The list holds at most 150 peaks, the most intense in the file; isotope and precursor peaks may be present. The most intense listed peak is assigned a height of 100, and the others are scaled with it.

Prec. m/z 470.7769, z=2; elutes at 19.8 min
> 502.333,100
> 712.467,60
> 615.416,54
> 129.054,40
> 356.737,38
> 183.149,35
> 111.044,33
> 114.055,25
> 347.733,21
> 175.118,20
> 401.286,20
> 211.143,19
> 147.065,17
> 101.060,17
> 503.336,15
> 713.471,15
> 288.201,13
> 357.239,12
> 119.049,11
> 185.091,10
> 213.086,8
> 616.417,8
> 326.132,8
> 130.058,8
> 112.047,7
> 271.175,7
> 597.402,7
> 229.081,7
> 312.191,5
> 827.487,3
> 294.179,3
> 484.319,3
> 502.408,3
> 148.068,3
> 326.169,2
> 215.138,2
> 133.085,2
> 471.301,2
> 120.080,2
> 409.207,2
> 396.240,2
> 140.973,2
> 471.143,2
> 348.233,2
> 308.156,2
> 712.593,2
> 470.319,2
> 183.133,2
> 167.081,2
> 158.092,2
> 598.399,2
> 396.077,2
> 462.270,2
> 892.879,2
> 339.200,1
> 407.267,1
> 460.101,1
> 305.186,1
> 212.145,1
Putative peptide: [Acetyl]-ADPLTILR
Reliability: very high
PTMs: acetylation on the N-terminus
Molecular formula: C42H73N11O13
Precursor error: +0.3 ppm
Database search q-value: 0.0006
Protein: RNA polymerase II complex component (cdc73, Q555G9)
Species: Dictyostelium discoideum
Residues whose order the peaks leave open: none
Fragment annotation: 502.333 y4; 712.467 y6; 615.416 y5; 356.737 y6++; 183.149 int. PL-CO; 114.055 b1; 347.733 y6-H2O++; 175.118 y1; 401.286 y3; 211.143 int. PL; 503.336 y4 iso1; 713.471 y6 iso1; 288.201 y2; 357.239 y6++ iso1; 185.091 int. DP-CO; 213.086 int. DP; 616.417 y5 iso1; 326.132 b3; 271.175 y2-NH3; 597.402 y5-H2O; 229.081 b2; 312.191 int. PLT; 827.487 y7; 294.179 int. PLT-H2O; 484.319 y4-H2O; 326.169 int. DPL; 215.138 int. LT; 348.233 y6-H2O++ iso1; 158.092 y1-NH3; 212.145 int. PL iso1

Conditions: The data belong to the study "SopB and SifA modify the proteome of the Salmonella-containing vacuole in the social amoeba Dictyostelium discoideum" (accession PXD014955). Organisms in this study: Dictyostelium discoideum and Salmonella enterica subsp. enterica serovar Typhimurium str. 14028S. Sample details: fraction: gel slice 4. The protease used was trypsin. Spectra were acquired by HCD fragmentation; the instrument was Q Exactive.